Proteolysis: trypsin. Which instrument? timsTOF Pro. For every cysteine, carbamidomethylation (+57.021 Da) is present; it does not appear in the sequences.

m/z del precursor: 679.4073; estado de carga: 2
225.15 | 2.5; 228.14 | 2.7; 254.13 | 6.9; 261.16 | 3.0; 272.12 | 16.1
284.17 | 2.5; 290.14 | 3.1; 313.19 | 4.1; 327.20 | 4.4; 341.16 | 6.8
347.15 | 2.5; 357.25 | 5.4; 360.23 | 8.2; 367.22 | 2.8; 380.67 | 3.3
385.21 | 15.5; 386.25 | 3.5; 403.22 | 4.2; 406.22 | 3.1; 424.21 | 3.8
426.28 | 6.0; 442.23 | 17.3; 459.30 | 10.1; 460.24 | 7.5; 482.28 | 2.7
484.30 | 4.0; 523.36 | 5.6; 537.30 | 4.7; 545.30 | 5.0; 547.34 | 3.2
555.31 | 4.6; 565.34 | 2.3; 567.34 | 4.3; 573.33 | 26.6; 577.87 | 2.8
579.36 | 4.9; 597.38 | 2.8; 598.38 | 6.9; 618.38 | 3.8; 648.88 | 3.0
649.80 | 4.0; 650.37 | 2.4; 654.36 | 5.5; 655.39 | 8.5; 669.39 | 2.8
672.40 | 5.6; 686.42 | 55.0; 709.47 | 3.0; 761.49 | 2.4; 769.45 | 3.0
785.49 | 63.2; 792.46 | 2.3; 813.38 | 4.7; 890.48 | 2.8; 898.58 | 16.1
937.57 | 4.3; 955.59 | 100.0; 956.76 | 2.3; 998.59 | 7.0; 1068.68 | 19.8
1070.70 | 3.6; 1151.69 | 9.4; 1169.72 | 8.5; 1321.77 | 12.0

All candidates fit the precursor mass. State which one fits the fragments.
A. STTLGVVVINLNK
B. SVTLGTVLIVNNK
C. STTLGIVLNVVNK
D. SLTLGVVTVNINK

Option C.

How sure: 0.99
Explained peaks: 228.14 (int(LN)), 261.16 (y2), 272.12 (b3-H2O), 290.14 (b3), 313.19 (int(NVV)), 327.20 (int(VLN)), 360.23 (y3), 385.21 (b4-H2O), 403.22 (b4), 442.23 (b5-H2O), 459.30 (y4), 460.24 (b5), 555.31 (b6-H2O), 573.33 (b6), 669.39 (y6-NH3), 672.40 (b7), 686.42 (y6), 785.49 (b8), 898.58 (y8), 955.59 (y9), 998.59 (b10), 1068.68 (y10), 1151.69 (y11-H2O), 1169.72 (y11)